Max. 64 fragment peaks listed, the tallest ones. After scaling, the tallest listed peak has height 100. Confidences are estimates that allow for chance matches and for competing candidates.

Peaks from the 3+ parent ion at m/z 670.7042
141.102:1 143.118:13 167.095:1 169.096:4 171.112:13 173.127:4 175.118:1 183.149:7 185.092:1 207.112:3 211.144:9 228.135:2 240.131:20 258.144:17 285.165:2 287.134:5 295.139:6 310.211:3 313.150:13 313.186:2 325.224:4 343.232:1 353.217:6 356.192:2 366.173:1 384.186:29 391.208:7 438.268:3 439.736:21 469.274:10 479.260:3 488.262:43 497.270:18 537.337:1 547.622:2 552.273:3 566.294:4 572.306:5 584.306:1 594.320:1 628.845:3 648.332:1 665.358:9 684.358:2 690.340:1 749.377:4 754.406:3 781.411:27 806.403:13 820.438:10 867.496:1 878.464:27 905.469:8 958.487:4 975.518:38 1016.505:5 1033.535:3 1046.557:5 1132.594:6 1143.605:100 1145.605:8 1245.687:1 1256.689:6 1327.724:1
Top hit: AVSLPSQALPAPPPGHMAIR
P(correct): 0.99
Precursor error: +1.4 ppm | Explained intensity: 82% | Cleavages seen: 12 of 19 | Observed mass: 2009.091 Da | Residues the ladder does not order: A1-V2, P5-Q7, G15-I19
Assigned peaks: {"y11": 1143.61, "y9^2": 488.26, "y9": 975.52, "internal PSQA": 384.19, "y8": 878.46, "y7": 781.41, "y8^2": 439.74, "b3-H2O": 240.13, "internal PSQAL": 497.27, "b3": 258.14, "a2": 143.12, "b2": 171.11, "internal PSQ": 313.15, "y16^2": 820.44, "internal LP": 211.14, "b7-H2O": 665.36, "internal LP-CO": 183.15, "y7^2": 391.21, "internal PSQ-H2O": 295.14, "b4-H2O": 353.22, "y12": 1256.69, "y11^2": 572.31, "y10": 1046.56, "internal SQA": 287.13, "y9-NH3": 958.49, "internal PA": 169.10, "b8": 754.41, "y12^2": 628.85, "internal QAL": 313.19, "y6": 684.36, "b9": 867.50, "internal PA-CO": 141.10, "y13": 1327.72, "internal PS": 185.09, "y1": 175.12, "internal PSQALP": 594.32}

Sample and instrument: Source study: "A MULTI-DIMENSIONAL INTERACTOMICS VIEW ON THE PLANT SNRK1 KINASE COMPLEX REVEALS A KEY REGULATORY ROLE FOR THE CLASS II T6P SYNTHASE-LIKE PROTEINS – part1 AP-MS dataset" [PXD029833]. The biological source of the sample is Arabidopsis thaliana. The proteins underwent trypsin digestion.